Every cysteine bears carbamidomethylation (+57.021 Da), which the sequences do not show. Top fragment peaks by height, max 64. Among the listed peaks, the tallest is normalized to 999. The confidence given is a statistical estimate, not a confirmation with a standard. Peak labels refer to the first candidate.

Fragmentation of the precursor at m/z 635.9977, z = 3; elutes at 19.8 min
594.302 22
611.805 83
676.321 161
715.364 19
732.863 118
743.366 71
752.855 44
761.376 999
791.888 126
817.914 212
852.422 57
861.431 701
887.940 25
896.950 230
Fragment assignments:
611.81: y(10)++
676.32: y(11)++
732.86: y(12)++
752.86: y(13)-NH3++
761.38: y(13)++
817.91: y(14)++
852.42: y(15)-H2O++
861.43: y(15)++
887.94: y(16)-H2O++
896.95: y(16)++
Putative IDs:
- LASIGLENTEANRQAYR, probability 90%
Elemental formula: C80H132N26O28
Monoisotopic mass: 1904.9704 Da
Error: +0.4 ppm
Matched intensity: 92%
Cleavages seen: 7 of 16
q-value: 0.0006
Stretches of unproven order: N8-R17

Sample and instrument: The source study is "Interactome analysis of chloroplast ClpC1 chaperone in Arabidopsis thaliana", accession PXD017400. Species: Arabidopsis thaliana. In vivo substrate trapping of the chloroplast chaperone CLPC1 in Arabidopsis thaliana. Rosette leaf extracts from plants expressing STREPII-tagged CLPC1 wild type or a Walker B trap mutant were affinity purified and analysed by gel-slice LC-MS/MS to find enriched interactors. Recorded for this sample: material: rosette leaf, StrepTactin affinity eluate. The enzyme used for digestion was trypsin. Measured on Q Exactive.